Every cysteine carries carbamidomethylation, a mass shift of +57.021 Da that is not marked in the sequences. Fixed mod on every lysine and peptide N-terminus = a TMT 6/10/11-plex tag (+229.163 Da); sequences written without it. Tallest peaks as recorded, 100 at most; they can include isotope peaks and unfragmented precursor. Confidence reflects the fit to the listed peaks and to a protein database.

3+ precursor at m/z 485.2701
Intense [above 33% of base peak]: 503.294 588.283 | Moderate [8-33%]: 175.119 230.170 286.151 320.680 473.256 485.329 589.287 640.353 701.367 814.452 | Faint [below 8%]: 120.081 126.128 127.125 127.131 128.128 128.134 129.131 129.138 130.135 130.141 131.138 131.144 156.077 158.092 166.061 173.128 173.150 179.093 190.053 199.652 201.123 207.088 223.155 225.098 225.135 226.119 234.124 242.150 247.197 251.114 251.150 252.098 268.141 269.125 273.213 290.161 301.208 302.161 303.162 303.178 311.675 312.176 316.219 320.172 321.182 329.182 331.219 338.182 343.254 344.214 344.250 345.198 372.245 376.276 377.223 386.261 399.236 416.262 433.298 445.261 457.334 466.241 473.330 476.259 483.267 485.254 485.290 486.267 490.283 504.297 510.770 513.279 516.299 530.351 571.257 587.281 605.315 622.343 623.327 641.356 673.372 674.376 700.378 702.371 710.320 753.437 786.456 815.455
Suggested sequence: NEDLLHSIQR
Chance of being right: 0.99
Modifications: only the fixed ones
Intensity explained: 83%
Bond coverage: 9 of 9
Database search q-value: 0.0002
Protein: Janus kinase and microtubule-interacting protein 1 (Jakmip1, Q3SWS9)
Protein positions: 343-352
Precursor neutral mass: 1452.788 Da
Order not shown by the fragments: none
Fragment annotation: 175.119 -> y1 | 303.178 -> y2 | 416.262 -> y3 | 503.294 -> y4 | 640.353 -> y5 | 320.680 -> y5(2+) | 753.437 -> y6 | 377.223 -> y6(2+) | 344.214 -> b1 | 473.256 -> b2 | 588.283 -> b3 | 701.367 -> b4 | 814.452 -> b5 | 476.259 -> b6(2+) | 158.092 -> y1-NH3 | 286.151 -> y2-NH3 | 399.236 -> y3-NH3 | 622.343 -> y5-H2O | 623.327 -> y5-NH3 | 311.675 -> y5-H2O(2+) | 571.257 -> b3-NH3 | 510.770 -> b7-H2O(2+) | 316.219 -> a1 | 445.261 -> a2 | 673.372 -> a4 | 786.456 -> a5 | 173.128 -> int(SI-CO) | 201.123 -> int(SI) | 207.088 -> int(HS-H2O) | 223.155 -> int(LH-CO) | 225.098 -> int(HS) | 242.150 -> int(IQ) | 251.150 -> int(LH) | 320.172 -> int(LHS-H2O) | 329.182 -> int(SIQ) | 338.182 -> int(LHS) | 466.241 -> int(HSIQ) | 230.170 -> cleaved tag | 126.128 -> tag reporter | 127.125 -> tag reporter | 127.131 -> tag reporter | 128.128 -> tag reporter | 128.134 -> tag reporter | 129.131 -> tag reporter | 129.138 -> tag reporter | 130.135 -> tag reporter | 130.141 -> tag reporter | 131.138 -> tag reporter | 131.144 -> tag reporter | 312.176 -> y5-H2O(2+) isotope | 321.182 -> y5(2+) isotope | 504.297 -> y4 isotope | 589.287 -> b3 isotope | 641.356 -> y5 isotope | 674.376 -> a4 isotope | 702.371 -> b4 isotope | 815.455 -> b5 isotope

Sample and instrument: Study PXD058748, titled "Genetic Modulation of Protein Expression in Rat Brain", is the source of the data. The origin of the sample is Rattus norvegicus. The sample: material: whole brain. Digested with trypsin. The mass spectrometer used was Orbitrap Fusion, with HCD as the fragmentation method.